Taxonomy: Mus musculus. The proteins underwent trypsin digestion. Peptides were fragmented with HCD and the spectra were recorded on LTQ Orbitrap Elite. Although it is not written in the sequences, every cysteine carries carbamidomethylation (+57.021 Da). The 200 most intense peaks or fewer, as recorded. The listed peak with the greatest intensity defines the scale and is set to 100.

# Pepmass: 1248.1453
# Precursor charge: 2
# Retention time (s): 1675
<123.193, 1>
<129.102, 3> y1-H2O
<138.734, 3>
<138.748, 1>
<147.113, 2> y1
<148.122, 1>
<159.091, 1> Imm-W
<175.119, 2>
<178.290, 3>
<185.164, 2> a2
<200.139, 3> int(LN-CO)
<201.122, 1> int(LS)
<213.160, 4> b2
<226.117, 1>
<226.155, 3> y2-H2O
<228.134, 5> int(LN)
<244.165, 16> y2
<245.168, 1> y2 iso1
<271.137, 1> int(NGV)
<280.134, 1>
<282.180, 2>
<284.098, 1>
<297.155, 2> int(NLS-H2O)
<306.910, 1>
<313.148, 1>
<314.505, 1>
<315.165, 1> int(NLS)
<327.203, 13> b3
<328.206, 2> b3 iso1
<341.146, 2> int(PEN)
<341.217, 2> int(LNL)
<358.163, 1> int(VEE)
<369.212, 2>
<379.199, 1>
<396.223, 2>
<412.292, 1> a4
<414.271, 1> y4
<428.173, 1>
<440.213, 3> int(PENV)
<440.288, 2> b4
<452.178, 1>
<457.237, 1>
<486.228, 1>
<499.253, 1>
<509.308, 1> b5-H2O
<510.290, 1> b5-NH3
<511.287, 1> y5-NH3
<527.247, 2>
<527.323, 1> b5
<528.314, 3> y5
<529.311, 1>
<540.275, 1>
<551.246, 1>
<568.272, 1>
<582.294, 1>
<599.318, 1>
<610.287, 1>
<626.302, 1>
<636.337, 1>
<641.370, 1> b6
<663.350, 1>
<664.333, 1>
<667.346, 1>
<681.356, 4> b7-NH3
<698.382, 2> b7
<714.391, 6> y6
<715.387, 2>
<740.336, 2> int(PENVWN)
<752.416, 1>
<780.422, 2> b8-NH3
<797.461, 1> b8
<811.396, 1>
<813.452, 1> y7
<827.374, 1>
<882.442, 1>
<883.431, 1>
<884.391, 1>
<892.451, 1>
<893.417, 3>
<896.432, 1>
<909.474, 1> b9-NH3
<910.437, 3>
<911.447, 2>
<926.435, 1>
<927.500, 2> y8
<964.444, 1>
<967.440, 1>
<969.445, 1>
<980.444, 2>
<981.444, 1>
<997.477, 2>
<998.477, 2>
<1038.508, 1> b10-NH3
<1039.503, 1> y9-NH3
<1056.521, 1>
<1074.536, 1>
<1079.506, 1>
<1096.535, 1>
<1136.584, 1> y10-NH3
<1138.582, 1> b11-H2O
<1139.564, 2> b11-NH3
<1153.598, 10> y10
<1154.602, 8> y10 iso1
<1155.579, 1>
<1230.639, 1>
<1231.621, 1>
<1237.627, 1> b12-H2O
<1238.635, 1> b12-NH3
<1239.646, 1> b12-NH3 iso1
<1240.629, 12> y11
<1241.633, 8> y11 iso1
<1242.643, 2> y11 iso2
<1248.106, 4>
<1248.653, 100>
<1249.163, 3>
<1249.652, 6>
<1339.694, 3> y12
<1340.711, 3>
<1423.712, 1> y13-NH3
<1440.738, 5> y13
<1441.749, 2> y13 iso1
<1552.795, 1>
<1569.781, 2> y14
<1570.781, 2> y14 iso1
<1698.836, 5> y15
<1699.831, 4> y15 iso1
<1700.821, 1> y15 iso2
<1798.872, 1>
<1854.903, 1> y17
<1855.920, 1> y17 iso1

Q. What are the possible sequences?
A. VLNLSNGVEETVSPENVWNGIPK
Reliability: 99%
Competing matches: n/a

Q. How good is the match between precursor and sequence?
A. Error in ppm: +2.3 (calculated m/z 1248.1425).

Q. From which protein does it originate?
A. Tudor domain-containing protein 6 (Tdrd6, P61407), residues 2059 to 2081.